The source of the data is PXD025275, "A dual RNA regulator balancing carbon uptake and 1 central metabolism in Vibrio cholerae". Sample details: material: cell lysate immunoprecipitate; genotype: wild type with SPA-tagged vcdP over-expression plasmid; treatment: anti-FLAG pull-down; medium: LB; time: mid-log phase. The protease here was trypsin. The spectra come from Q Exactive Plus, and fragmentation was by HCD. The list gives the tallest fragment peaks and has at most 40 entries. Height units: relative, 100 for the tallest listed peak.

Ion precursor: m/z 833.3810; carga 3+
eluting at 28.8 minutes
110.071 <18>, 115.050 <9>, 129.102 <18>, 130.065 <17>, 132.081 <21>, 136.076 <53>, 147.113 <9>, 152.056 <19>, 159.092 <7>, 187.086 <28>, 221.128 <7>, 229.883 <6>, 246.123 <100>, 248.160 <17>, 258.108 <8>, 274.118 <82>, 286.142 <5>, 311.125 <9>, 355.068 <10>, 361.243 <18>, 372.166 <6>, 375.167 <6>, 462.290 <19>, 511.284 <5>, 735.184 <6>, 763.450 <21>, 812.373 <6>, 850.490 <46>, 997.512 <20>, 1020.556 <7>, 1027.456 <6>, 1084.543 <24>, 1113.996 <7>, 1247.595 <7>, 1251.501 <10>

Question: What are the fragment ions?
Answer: 147.113 [y1 +K], 248.160 [y2 +T], 361.243 [y3 +L], 462.290 [y4 +T], 763.450 [y7 +STL], 850.490 [y8 +S], 997.512 [y9 +M(ox)], 1084.543 [y10 +S], 1247.595 [y11 +Y], 274.118 [b2 +SW], 375.167 [b3 +T], 1251.501 [b11], 129.102 [y1-H2O], 1020.556 [y10-CH4SO], 246.123 [a2], 136.076 [Imm-Y], 159.092 [Imm-W]

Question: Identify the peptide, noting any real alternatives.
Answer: SWTDQDSKDSTYSM(ox)SSTLTLTK
Match confidence: 99%

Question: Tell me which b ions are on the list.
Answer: b2, b3 and b11.

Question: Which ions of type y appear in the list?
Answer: y1, y2, y3, y4, y7, y8, y9, y10 and y11.